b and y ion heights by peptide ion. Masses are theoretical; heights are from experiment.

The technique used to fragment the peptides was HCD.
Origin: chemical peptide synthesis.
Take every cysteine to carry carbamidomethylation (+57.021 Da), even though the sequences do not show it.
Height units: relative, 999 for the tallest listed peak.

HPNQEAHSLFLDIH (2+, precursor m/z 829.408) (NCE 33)
156.0768 999 y1
235.1190 470 b2
269.1608 340 y2
349.1619 10 b3
384.1878 130 y3
407.6832 40 b7++
451.1992 130 b8++
497.2718 70 y4
507.7412 90 b9++
581.2755 100 b10++
606.2631 20 b5
637.8174 30 b11++
644.3402 50 y5
677.3002 90 b6
695.3309 260 b12++
712.3519 30 y12++
751.8730 30 b13++
757.4243 20 y6
760.8782 110 y13++
814.3591 50 b7
844.4564 60 y7
901.3911 30 b8
981.5153 40 y8
1014.4752 20 b9
1052.5524 30 y9
1161.5436 40 b10
1181.5950 20 y10
1274.6277 30 b11
1309.6536 10 y11
1389.6545 90 b12
1423.6964 40 y12
1502.7386 40 b13
1520.7493 20 y13

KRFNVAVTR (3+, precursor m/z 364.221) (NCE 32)
175.1190 559 y1
216.6395 10 b3++
273.6610 40 b4++
276.1666 400 y2
285.2033 50 b2
323.1952 10 b5++
330.1954 20 y6++
375.2350 909 y3
432.2718 90 b3
446.2722 999 y4
481.7802 80 y8++
545.3406 100 y5
546.3147 320 b4
645.3831 50 b5
659.3835 20 y6
716.4202 30 b6
806.4519 10 y7

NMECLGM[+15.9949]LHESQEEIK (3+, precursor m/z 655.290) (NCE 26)
147.1128 42 y1
246.0907 236 b2
260.1969 83 y2
375.1333 97 b3
389.2395 14 y3
500.2407 28 y8++
630.3005 28 y10++
646.3406 97 y5
658.8112 375 y11++
715.3532 250 y12++
795.3685 611 y13++
859.8898 999 y14++
862.4153 42 y7
925.4101 69 y15++
999.4742 55 y8

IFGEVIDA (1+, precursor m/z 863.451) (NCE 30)
205.0819 60 y2
261.1598 599 b2
318.1812 330 b3
447.2238 999 b4
546.2922 679 b5
659.3763 70 b6
774.4033 50 b7

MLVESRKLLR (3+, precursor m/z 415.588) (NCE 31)
175.1190 100 y1
245.1318 70 b2
386.7612 230 y6++
451.2825 160 y7++
500.8167 999 y8++
529.3820 20 y4
557.3588 739 y9++

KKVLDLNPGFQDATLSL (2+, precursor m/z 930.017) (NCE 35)
132.1019 130 y1
219.1339 569 y2
257.1972 260 b2
332.2180 70 y3
356.2656 280 b3
433.2657 20 y4
469.3497 300 b4
483.2926 90 b9++
556.8268 80 b10++
584.3766 310 b5
619.3297 20 y6
620.8561 100 b11++
678.3695 310 b12++
697.4607 430 b6
713.8881 190 b13++
764.4119 230 b14++
811.5036 999 b7
820.9540 50 b15++
864.4700 40 b16++
865.9698 30 y16++
908.5564 40 b8
965.5778 160 b9
1048.5310 150 y10
1112.6462 270 b10
1240.7048 90 b11
1355.7318 50 b12
1426.7689 50 b13
1503.7689 30 y14
1527.8165 30 b14

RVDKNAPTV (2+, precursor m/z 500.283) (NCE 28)
316.1867 799 y3
371.2037 100 b3
391.2194 400 b7++
441.7432 599 b8++
613.3416 200 b5
684.3787 999 b6

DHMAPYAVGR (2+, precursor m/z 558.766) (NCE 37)
175.1190 70 y1
232.1404 30 y2
253.0931 999 b2
331.2088 20 y3
384.1336 380 b3
402.2459 30 y4
455.1707 60 b4
501.2529 20 y9++
565.3093 30 y5
662.3621 539 y6
733.3992 400 y7
864.4396 390 y8

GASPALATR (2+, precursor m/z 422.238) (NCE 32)
129.0659 230 b2
175.1190 130 y1
216.0979 140 b3
276.1666 80 y2
314.6925 999 y6++
347.2037 410 y3
358.2085 90 y7++
460.2878 929 y4
531.3250 969 y5
628.3777 969 y6
715.4097 190 y7

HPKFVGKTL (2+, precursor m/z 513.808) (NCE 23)
132.1019 20 y1
233.1496 420 y2
235.1190 599 b2
361.2445 50 y3
397.7372 879 b7++
418.2660 70 y4
445.2789 949 y8++
448.2610 999 b8++
517.3344 40 y5
609.3508 60 b5
664.4028 70 y6
666.3722 50 b6
792.4978 629 y7
794.4672 310 b7
889.5505 619 y8